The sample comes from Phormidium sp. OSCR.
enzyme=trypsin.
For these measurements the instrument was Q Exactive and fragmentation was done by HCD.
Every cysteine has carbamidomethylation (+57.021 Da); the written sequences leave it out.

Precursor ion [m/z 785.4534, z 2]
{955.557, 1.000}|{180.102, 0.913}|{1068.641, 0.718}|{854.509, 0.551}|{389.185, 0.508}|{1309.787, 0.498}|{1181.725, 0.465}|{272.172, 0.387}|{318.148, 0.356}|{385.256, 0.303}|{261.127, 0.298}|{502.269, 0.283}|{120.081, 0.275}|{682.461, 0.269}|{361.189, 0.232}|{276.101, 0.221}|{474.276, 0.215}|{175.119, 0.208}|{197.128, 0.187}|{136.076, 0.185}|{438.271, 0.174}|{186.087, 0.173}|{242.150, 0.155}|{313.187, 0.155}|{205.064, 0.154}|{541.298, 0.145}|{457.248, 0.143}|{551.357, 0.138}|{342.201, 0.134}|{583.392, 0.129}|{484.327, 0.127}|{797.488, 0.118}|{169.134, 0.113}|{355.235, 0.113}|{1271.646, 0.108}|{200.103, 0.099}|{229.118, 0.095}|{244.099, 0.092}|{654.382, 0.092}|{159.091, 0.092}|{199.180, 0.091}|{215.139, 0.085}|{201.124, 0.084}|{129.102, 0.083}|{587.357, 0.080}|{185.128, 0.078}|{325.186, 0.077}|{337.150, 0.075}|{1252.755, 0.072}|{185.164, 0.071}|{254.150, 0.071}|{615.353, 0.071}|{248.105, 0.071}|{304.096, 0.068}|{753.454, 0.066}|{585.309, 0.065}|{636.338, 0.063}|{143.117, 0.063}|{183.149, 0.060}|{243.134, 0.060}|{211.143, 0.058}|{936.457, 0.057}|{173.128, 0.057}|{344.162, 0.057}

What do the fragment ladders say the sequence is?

The precursor ion (m/z 785.4534, charge 2+) has a neutral mass of 1568.892 Da.

y ladder (C-terminus first), start = water + proton (19.018):
y1 175.119: +156.101 = R
y2 272.172: +97.053 = P
y3 385.256: +113.084 = L/I
y4 484.327: +99.071 = V
y5 583.392: +99.065 = V
y6 682.461: +99.069 = V
y7 797.488: +115.027 = D
y8 854.509: +57.021 = G
y9 955.557: +101.048 = T
y10 1068.641: +113.084 = L/I
y11 1181.725: +113.084 = L/I
y12 1252.755: +71.030 = A
y13 1309.787: +57.032 = G
Remaining mass between the last y ion and MH+: 260.11 = possibly L/I + M(+15.99), or P + Y

The b ions, taken from the N-terminus, build up from a proton (1.007):
b2 261.127: +260.120 = possibly L/I + M(+15.99), or P + Y
b3 318.148: +57.021 = G
b4 389.185: +71.037 = A
b5 502.269: +113.084 = L/I
b6 615.353: +113.084 = L/I

These steps get as far as [260.120 Da]GALLTGDVVVLPR, leaving the gaps open. Leu and Ile weigh the same, so both are written L.

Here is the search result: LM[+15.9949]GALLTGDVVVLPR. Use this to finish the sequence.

260.120 = LM[+15.9949] (calculated 260.119)
Calculated mass 1568.896 Da; observed 1568.892 Da.

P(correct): 0.99
Matched peaks: [(955.557, "y9"), (1068.641, "y10"), (854.509, "y8"), (389.185, "b4"), (1309.787, "y13"), (1181.725, "y11"), (272.172, "y2"), (318.148, "b3"), (385.256, "y3"), (261.127, "b2"), (502.269, "b5"), (682.461, "y6"), (361.189, "a4"), (276.101, "internal M[+15.9949]GA"), (474.276, "a5"), (175.119, "y1"), (197.128, "b2-CH4SO"), (438.271, "b5-CH4SO"), (242.150, "internal GAL"), (205.064, "internal M[+15.9949]G"), (551.357, "b6-CH4SO"), (583.392, "y5"), (484.327, "y4"), (797.488, "y7"), (355.235, "internal GALL"), (215.139, "internal LT"), (587.357, "a6"), (185.128, "internal AL"), (325.186, "b4-CH4SO"), (1252.755, "y12"), (254.150, "b3-CH4SO"), (615.353, "b6"), (753.454, "precursor-CH4SO++"), (183.149, "internal LP-CO"), (211.143, "internal LP")]